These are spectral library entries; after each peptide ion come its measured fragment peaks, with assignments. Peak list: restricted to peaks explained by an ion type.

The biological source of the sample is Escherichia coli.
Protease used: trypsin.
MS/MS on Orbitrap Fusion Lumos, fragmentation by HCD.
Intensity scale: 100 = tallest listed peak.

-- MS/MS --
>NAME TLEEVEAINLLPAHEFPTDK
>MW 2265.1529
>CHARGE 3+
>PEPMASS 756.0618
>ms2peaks
187.145 / 100 = a2
201.088 / 3 = int EA
215.140 / 57 = b2
228.135 / 4 = int IN
229.119 / 4 = int EV
231.098 / 3 = int EE-CO
241.083 / 3 = int EE-H2O
243.135 / 3 = int LE
259.093 / 9 = int EE
262.141 / 2 = y2
299.173 / 3 = int AIN
300.156 / 3 = int VEA
326.173 / 2 = b3-H2O
340.152 / 6 = int EEV-H2O
341.220 / 5 = int INL
344.183 / 18 = b3
358.162 / 6 = int EEV
372.178 / 2 = int LEE
412.257 / 4 = int AINL
428.216 / 3 = int EAIN
429.200 / 2 = int EVEA
435.201 / 2 = int PAHE
437.210 / 2 = y7++
445.232 / 2 = a4
455.216 / 3 = b4-H2O
460.242 / 12 = y4
473.226 / 18 = b4
487.206 / 2 = int EEVE
521.256 / 29 = y9++
544.300 / 3 = a5
554.284 / 4 = b5-H2O
572.295 / 12 = b5
577.798 / 10 = y10++
582.269 / 5 = int PAHEF
607.311 / 6 = y5
634.341 / 3 = y11++
683.328 / 2 = b6-H2O
684.684 / 6 = y18+++
685.018 / 12 = y18+++ iso1
691.362 / 17 = y12++
701.338 / 4 = b6
722.379 / 2 = y19+++
747.905 / 15 = y13++
750.058 / 6 = precursor-H2O+++
750.392 / 9 = precursor-NH3+++
754.366 / 3 = b7-H2O
772.376 / 6 = b7
783.423 / 26 = y14++
838.938 / 5 = y15-H2O++
847.944 / 57 = y15++
873.413 / 6 = y7
885.459 / 3 = b8
897.479 / 30 = y16++
944.451 / 2 = y8
952.995 / 4 = y17-H2O++
962.000 / 37 = y17++
999.502 / 2 = b9
1017.516 / 7 = y18-H2O++
1018.016 / 10 = y18-NH3++
1023.492 / 3 = y9-H2O
1026.521 / 97 = y18++
1041.503 / 78 = y9
1112.587 / 6 = b10
1154.587 / 17 = y10
1225.671 / 4 = b11
1267.672 / 6 = y11
1381.715 / 15 = y12
1494.799 / 3 = y13
1565.834 / 2 = y14
Reliability: 99%

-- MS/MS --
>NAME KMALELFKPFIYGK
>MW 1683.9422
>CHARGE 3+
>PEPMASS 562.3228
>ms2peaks
157.134 / 1 = int AL-CO
185.129 / 2 = int AL
186.124 / 1 = y2-H2O
203.085 / 2 = int MA
204.135 / 8 = y2
217.134 / 1 = int PF-CO
243.117 / 2 = b2-NH3
243.134 / 2 = int LE
245.129 / 3 = int PF
260.143 / 2 = b2
276.171 / 4 = int FK
314.172 / 3 = int ALE
316.169 / 2 = int MAL
356.219 / 1 = int LEL
358.213 / 4 = int PFI
362.706 / 13 = y6++
367.198 / 10 = y3
416.271 / 1 = a4
418.241 / 1 = y7-NH3++
426.753 / 4 = y7++
444.265 / 2 = b4
445.213 / 3 = int MALE
480.283 / 4 = y4
486.308 / 2 = int LFKP
500.288 / 1 = y8++
500.789 / 1 = y8++ iso1
503.288 / 1 = int LELF
521.277 / 2 = int PFIY
555.297 / 2 = b5-H2O
556.281 / 4 = b5-NH3
556.320 / 2 = precursor-H2O+++
556.647 / 100 = precursor-NH3+++
556.830 / 6 = y9++
573.308 / 9 = b5
603.343 / 1 = b10++
612.347 / 2 = y10-H2O++
621.351 / 2 = y10++
627.352 / 3 = y5
659.886 / 2 = b11++
660.387 / 3 = b11++ iso1
669.366 / 3 = b6-NH3
677.894 / 6 = y11++
686.392 / 8 = b6
713.413 / 31 = y12++
724.405 / 47 = y6
741.416 / 2 = b12++
769.928 / 2 = b13++
778.933 / 62 = y13++
805.466 / 3 = a7
816.435 / 4 = b7-NH3
833.461 / 19 = b7
852.500 / 5 = y7
961.557 / 3 = b8
999.568 / 7 = y8
1112.653 / 3 = y9
1241.696 / 2 = y10
Reliability: 99%

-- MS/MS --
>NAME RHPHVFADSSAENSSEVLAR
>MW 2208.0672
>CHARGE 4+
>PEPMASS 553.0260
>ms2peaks
246.157 / 32 = y2
294.168 / 11 = b2
314.179 / 18 = b5++
359.242 / 50 = y3
429.229 / 16 = y8-H2O++
458.311 / 68 = y4
480.746 / 22 = b8++
483.563 / 15 = b13+++
512.573 / 35 = b14+++
524.262 / 17 = b9++
528.281 / 16 = b4
548.524 / 59 = precursor-H2O++++
548.773 / 100 = precursor-NH3++++
549.023 / 81 = precursor-NH3++++ iso1
558.772 / 67 = b10-H2O++
567.778 / 44 = b10++
587.353 / 79 = y5
594.291 / 72 = b11-H2O++
603.296 / 62 = b11++
667.818 / 98 = b12++
674.386 / 91 = y6
724.841 / 50 = b13++
759.349 / 14 = b14-H2O++
761.416 / 47 = y7
768.355 / 16 = b14++
875.461 / 39 = y8
Reliability: 99%